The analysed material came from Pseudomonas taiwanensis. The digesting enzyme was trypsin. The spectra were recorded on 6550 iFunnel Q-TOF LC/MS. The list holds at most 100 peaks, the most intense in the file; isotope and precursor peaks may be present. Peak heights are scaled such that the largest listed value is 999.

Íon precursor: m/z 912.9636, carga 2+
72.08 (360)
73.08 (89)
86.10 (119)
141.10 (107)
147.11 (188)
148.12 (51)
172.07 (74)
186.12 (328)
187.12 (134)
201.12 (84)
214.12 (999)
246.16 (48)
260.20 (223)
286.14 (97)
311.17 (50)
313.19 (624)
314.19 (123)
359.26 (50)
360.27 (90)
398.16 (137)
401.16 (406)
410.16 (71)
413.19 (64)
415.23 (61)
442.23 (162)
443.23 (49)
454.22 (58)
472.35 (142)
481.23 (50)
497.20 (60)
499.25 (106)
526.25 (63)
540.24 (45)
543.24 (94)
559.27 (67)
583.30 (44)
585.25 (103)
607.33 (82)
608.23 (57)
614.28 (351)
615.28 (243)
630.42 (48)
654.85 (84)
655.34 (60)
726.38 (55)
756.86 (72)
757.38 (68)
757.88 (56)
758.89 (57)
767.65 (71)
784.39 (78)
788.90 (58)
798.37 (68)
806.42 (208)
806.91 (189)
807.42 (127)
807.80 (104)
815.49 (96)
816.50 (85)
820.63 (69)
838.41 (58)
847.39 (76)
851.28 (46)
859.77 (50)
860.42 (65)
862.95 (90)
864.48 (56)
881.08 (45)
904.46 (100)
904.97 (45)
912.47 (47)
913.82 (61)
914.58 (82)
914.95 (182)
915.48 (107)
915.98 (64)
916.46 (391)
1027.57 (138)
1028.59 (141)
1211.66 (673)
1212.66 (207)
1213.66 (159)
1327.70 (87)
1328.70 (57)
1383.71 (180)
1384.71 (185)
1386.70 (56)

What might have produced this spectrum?
NVVEGDPSPDGQGTLVIK
Confidence in the match: very strong
Alternative assignments: none

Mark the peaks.
147.11 y1, 260.20 y2, 359.26 y3, 472.35 y4, 630.42 y6, 815.49 y8, 1027.57 y10, 1211.66 y12, 1383.71 y14, 756.86 y15++, 806.42 y16++, 214.12 b2, 313.19 b3, 442.23 b4, 499.25 b5, 614.28 b6, 798.37 b8, 654.85 y13-H2O++, 655.34 y13-NH3++, 186.12 a2, 904.46 precursor-NH3++, 401.16 internal-VEGD, 72.08 V immonium, 86.10 L/I immonium, 148.12 y1 iso1, 314.19 b3 iso1, 443.23 b4 iso1, 816.50 y8 iso1, 904.97 precursor-NH3++ iso1, 1212.66 y12 iso1, 1213.66 y12 iso2, 1384.71 y14 iso1

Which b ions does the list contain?
b2, b3, b4, b5, b6 and b8.